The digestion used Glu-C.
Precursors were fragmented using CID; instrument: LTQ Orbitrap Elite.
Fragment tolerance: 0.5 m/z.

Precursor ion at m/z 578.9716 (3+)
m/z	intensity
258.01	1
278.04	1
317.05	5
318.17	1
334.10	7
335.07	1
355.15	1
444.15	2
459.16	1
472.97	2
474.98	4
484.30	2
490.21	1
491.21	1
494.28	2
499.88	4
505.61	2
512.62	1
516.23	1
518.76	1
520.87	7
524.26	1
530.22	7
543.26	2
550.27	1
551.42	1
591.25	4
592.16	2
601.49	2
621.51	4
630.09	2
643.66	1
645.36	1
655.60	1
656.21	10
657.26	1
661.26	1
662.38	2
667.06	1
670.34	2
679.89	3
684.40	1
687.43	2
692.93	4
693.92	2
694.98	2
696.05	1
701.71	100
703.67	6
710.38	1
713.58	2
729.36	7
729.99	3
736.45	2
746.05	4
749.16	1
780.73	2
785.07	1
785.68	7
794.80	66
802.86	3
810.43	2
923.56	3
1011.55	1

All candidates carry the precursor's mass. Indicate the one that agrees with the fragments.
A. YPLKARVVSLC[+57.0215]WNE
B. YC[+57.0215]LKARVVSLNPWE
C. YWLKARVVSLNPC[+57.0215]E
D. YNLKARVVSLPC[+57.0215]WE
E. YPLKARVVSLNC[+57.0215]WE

Option D, YNLKARVVSLPC[+57.0215]WE.

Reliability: high, 99%
Fragment assignments:
  334.10 y2
  591.25 y4
  472.97 b8 2+
  621.51 b11 2+
  701.71 b12 2+
  794.80 b13 2+
  592.16 y4 isotope